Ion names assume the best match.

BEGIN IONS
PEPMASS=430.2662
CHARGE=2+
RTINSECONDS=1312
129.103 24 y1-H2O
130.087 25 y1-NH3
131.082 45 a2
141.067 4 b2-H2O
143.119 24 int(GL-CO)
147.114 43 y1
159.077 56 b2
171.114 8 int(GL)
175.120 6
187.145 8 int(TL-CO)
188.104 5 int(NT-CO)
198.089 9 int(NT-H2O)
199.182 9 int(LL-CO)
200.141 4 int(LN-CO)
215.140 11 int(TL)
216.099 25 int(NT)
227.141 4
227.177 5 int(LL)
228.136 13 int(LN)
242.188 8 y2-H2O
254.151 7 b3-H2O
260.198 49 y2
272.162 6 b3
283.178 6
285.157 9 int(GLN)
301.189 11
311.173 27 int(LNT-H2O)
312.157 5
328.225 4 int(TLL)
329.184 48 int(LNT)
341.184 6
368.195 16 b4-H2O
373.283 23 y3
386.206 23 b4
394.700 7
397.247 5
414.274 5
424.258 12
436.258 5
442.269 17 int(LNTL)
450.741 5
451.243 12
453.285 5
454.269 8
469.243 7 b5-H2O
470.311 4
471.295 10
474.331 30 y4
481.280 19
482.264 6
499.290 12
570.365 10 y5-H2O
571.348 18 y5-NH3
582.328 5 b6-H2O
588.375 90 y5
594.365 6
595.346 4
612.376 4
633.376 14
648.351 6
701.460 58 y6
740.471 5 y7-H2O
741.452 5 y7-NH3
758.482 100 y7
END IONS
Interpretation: TGLNTLLK
Confidence in the match: 99%
Modifications: none
Chemical formula: C38H70N10O12
Cleavages seen: 7 of 7
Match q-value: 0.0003
Precursor neutral mass: 858.518 Da
Residues whose order the peaks leave open: none

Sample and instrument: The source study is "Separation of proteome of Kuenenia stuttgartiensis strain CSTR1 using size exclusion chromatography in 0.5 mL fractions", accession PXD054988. Sampled organism(s): Candidatus Kuenenia stuttgartensis. Sample details: run type: fraction series; strain: CSTR1; material: cell extract; extract: size exclusion fraction F3 (0.5 mL); fraction: F3. enzyme=trypsin. The instrument was Orbitrap Fusion, and the fragmentation method was HCD.